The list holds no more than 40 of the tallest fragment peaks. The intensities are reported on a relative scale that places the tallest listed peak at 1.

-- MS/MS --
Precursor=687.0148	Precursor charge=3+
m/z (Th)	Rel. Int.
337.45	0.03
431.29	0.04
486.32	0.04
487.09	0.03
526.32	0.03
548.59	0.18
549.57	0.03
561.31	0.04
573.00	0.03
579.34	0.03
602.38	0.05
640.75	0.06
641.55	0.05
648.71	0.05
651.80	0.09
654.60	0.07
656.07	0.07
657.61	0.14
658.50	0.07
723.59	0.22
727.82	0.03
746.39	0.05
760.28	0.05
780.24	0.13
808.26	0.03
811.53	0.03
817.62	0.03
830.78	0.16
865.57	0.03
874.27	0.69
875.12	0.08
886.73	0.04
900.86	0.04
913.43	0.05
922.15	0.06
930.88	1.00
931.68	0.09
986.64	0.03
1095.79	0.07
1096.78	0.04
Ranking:
1. AQLSTILEEE(cam)KAQQEER (unlikely, 15%)
2. AQLSTILEE(cam)EKAQQEER (unlikely, 15%)
3. AQLSTILEEEKAQQE(cam)ER (unlikely, 10%)
4. AQLSTILEEEKAQQEE(cam)R (unlikely, 10%)
Too few site-determining ions to place the modification firmly.
Measured neutral mass: 2058.023 Da
Fragment assignments, assuming the first: 561.31 (y4), 602.38 (y9++), 657.61 (y16-H2O+++ or y10-H2O++), 723.59 (y11++), 760.28 (y6), 780.24 (y12++), 830.78 (y13++), 874.27 (y14++), 930.88 (y15++)

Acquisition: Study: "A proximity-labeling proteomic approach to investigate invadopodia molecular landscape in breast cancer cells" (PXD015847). Origin (species): Homo sapiens. Protease: trypsin. Instrument used: LTQ Orbitrap Velos. MS2 resolution: low (0.5 m/z tolerance).